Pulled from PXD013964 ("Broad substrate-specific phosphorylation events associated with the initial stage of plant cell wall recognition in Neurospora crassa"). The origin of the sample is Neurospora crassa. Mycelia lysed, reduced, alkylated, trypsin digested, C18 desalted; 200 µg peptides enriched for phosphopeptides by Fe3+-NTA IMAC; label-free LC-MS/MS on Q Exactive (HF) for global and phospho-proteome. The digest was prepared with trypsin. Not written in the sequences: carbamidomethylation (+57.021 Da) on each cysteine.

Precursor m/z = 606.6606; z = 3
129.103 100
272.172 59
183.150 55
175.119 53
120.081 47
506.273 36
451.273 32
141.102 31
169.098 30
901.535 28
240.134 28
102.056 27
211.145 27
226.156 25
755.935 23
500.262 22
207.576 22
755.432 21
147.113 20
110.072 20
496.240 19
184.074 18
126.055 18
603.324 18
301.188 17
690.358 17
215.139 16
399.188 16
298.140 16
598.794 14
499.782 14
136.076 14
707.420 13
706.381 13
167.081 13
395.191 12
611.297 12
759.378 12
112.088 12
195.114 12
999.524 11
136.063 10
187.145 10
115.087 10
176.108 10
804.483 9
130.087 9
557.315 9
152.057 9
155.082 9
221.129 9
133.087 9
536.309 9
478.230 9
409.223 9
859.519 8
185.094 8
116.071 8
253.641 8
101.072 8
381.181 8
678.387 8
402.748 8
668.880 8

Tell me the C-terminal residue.
Residue: arginine (R).

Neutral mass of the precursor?
By the relation M = (m/z − 1.00728) × 3, M is 1816.960 Da.

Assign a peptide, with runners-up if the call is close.
#1 LPPAETPIPPPLRS[Phospho]PR: 0.99

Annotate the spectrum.
mz,ion
102.06,immonium E
112.09,immonium R-NH3
175.12,y(1)
183.15,a(2)
211.15,b(2)
272.17,y(2)
298.14,y(4)++
395.19,int. PPAE
399.19,int. PAET
402.75,y(7)-H3PO4++
451.27,y(8)-H3PO4++
496.24,int. PPAET
500.26,y(8)++
678.39,a(7)
706.38,b(7)
755.43,y(14)-H3PO4++
755.94,y(14)-H3PO4++ M+1
804.48,y(7)-H3PO4
901.54,y(8)-H3PO4
999.52,y(8)

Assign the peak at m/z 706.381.
The m/z 706.381 peak is b(7), meaning the first 7 residues (LPPAETP), charge 1+.

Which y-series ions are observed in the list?
y1, y2, y4 and y8.

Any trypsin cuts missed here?
n = 1; after R13.